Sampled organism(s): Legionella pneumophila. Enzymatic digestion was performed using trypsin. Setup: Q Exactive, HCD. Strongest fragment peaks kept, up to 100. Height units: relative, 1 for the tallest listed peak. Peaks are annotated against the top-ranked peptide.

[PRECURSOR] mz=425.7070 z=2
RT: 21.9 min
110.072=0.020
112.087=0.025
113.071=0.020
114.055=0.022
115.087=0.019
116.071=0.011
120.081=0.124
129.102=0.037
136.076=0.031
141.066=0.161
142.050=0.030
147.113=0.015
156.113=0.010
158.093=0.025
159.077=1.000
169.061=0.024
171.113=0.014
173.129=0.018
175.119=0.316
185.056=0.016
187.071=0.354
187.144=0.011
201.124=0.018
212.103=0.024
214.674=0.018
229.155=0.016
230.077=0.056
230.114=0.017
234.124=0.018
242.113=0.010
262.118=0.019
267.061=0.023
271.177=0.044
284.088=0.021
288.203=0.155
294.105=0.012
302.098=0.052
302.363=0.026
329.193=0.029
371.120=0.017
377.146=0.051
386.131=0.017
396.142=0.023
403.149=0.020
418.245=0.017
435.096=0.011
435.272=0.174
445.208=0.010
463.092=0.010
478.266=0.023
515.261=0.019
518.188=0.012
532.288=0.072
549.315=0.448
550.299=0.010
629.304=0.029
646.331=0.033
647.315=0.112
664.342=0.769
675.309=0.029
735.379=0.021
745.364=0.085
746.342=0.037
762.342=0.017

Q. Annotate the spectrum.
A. y1 175.119 | y2 288.203 | y3 435.272 | y4 549.315 | y5 664.342 | y6 735.379 | b2 187.071 | b3 302.098 | y1-NH3 158.093 | y2-NH3 271.177 | y3-NH3 418.245 | y4-NH3 532.288 | y5-H2O 646.331 | y5-NH3 647.315 | b2-H2O 169.061 | b3-H2O 284.088 | a2 159.077 | int. DN 230.077 | int. NF-CO 234.124 | int. NF 262.118 | int. DNF 377.146 | imm R-NH3 112.087 | imm F 120.081

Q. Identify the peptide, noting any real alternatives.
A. DADNFLR
How sure: confident